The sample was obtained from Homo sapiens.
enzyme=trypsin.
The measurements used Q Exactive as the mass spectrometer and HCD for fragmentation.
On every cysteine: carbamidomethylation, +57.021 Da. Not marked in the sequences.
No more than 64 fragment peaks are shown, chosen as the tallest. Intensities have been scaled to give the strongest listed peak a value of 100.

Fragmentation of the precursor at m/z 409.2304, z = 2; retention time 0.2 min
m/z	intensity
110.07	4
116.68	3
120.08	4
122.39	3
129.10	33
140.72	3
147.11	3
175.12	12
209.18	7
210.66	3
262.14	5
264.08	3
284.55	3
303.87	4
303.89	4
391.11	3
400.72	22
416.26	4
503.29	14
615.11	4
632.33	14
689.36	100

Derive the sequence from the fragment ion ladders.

Precursor m/z 409.2304, charge 2+, neutral mass 816.446 Da.

y ladder, starting at 19.018 for water plus a proton, read from the C-terminus:
y1 175.12: +156.10 = R
y3 416.26: +241.14 = perhaps L/I + Q (order unknown)
y4 503.29: +87.03 = S
y5 632.33: +129.04 = E
y6 689.36: +57.03 = G
Step from the final y ion to the whole peptide (MH+): 128.09 = K

Putting the steps together: KGES<241.14>R. This is not a full sequence.

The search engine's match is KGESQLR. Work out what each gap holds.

QL accounts for the 241.14 gap (calc. 241.143).
Total: 816.445 Da calculated, 816.446 Da from the precursor.

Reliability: 99%
What each peak is:
175.12: y1+
400.72: p-NH3++
416.26: y3+
503.29: y4+
632.33: y5+
689.36: y6+